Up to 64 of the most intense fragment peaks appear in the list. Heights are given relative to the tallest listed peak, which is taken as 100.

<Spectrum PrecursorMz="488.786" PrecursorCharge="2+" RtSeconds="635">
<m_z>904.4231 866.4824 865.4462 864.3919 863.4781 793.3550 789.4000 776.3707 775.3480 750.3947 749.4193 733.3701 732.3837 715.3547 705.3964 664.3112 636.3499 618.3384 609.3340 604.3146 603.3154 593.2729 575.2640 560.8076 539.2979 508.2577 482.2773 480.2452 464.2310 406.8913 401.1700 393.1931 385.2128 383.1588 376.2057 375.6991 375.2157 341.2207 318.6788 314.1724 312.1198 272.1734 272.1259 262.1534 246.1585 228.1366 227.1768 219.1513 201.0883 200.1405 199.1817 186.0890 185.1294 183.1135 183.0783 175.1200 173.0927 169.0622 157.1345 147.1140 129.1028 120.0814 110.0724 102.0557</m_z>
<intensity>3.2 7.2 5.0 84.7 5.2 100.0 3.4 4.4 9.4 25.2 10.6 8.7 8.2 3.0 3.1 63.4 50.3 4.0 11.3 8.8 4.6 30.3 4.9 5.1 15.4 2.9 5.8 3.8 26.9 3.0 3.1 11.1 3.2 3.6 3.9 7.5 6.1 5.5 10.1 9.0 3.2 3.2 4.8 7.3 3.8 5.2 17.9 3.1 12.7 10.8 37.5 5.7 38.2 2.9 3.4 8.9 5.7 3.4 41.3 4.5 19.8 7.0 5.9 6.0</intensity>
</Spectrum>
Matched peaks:
y1 +K 147.1140
y4 +PTH 482.2773
y5 +G 539.2979
y6 +P 636.3499
y6 2+ 318.6788
y7 +N 750.3947
y7 2+ 375.6991
y8 +I 863.4781
b2 +II 227.1768
b3 +N 341.2207
y1-H2O 129.1028
y6-H2O 618.3384
y7-H2O 732.3837
y7-NH3 733.3701
a2 199.1817
int GPTH 393.1931
Imm-H 110.0724
Top hit: IINPGPTHK, very strong
PTMs: none
Elemental formula: C44H73N13O12
Calculated monoisotopic mass: 975.5502 Da
Share of listed intensity explained: 29%
Bonds covered: 6 of 8
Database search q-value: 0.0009
Precursor neutral mass: 975.557 Da
Specificity: one end was not made by the enzyme

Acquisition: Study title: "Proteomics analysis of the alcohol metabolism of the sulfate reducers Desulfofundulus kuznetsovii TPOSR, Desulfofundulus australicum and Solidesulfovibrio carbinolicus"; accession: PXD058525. Digest: trypsin. Note that the data were acquired on Orbitrap Exploris 480 with HCD fragmentation.